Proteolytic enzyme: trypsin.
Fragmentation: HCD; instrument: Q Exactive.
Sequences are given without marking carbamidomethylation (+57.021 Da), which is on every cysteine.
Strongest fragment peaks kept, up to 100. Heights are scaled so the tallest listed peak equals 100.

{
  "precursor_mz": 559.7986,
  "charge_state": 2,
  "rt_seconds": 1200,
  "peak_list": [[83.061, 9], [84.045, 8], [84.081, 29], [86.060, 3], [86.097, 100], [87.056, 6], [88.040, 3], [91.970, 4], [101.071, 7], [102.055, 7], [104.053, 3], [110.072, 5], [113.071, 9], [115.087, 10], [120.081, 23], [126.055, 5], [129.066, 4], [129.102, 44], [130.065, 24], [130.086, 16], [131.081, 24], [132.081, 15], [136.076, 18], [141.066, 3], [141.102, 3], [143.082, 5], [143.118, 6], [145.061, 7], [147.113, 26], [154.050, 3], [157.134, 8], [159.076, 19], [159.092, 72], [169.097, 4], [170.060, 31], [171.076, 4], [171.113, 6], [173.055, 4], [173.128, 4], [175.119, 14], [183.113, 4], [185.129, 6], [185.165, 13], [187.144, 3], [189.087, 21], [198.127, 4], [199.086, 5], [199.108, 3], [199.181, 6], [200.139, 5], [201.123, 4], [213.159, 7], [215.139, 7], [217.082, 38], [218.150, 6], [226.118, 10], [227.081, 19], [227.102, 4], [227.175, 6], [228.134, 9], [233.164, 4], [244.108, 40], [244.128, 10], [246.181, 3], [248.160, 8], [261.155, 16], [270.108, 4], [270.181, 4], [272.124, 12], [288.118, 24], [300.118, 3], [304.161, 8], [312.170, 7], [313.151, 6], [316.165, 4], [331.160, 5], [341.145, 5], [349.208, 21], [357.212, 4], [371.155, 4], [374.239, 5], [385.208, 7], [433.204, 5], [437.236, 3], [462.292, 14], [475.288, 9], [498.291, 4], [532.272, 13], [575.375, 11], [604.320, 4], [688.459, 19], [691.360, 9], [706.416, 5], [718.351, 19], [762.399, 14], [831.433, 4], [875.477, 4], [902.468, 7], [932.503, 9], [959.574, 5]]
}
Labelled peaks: 84.045 [immonium E-H2O]; 84.081 [immonium K-NH3]; 86.097 [immonium L/I]; 87.056 [immonium N]; 102.055 [immonium E]; 129.102 [y1-H2O]; 130.086 [y1-NH3]; 147.113 [y1]; 159.092 [immonium W]; 244.108 [b2]; 244.128 [y2-NH3]; 261.155 [y2]; 270.108 [ASE-H2O internal]; 288.118 [ASE internal]; 357.212 [y3-NH3]; 374.239 [y3]; 475.288 [y4]; 691.360 [y6]; 762.399 [y7]; 875.477 [y8]; 932.503 [y9]
Sequence: WGIASETLNK
Probability: 0.99
Modified residues: none | Elemental formula: C50H79N13O16 | Monoisotopic mass: 1117.5768 Da | Error: +5.2 ppm | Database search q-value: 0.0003 | Neutral mass: 1117.583 Da